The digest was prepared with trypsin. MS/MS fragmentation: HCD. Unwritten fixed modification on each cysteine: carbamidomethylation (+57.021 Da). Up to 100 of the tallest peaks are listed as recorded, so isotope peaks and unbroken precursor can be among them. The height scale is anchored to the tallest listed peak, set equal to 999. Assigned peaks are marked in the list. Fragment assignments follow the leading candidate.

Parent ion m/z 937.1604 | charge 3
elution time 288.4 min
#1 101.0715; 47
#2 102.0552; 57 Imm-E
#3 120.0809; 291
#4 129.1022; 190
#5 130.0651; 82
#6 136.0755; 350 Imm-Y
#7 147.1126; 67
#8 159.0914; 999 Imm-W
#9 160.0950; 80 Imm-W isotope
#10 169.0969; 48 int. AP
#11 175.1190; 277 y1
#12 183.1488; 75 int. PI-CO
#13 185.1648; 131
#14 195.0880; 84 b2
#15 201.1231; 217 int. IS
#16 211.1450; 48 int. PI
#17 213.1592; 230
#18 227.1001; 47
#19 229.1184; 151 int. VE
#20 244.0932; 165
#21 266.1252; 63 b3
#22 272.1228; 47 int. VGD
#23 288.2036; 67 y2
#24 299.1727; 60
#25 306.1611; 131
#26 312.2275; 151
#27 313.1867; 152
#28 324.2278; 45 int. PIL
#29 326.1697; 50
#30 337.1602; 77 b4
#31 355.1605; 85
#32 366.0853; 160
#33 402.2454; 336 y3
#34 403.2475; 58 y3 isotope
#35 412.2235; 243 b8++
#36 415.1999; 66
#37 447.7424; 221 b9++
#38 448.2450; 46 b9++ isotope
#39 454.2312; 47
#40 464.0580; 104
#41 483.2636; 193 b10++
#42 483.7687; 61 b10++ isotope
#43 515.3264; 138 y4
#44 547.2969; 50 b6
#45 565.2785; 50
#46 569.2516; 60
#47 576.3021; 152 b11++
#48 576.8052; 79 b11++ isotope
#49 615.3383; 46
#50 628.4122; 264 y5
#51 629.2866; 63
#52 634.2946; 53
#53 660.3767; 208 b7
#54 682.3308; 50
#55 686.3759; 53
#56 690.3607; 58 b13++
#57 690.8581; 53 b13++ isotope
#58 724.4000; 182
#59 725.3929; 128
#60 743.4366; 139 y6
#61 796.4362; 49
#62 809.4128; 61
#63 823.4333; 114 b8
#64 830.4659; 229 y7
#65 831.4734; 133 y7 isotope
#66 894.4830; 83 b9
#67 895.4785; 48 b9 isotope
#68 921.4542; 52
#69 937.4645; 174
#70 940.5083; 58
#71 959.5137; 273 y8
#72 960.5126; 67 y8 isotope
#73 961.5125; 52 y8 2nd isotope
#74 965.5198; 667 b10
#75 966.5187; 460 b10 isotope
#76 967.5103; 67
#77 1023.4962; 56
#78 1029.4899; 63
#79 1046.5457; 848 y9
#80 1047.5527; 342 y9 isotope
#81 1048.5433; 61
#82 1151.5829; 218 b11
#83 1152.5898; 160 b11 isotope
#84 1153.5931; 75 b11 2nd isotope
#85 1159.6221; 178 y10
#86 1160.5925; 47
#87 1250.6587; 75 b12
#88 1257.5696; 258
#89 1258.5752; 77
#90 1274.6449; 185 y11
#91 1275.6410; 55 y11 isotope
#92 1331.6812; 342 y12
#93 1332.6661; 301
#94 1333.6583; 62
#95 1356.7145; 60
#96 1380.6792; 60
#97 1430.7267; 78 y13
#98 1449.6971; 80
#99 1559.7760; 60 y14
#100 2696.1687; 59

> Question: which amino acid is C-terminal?
R = arginine.

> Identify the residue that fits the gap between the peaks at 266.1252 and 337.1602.
Peak-to-peak difference 71.0350; matches alanine (A), residue mass 71.0371.

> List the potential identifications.
GHAAPILYAAWVEVGDISESDLLNLR
Confidence in the match: confident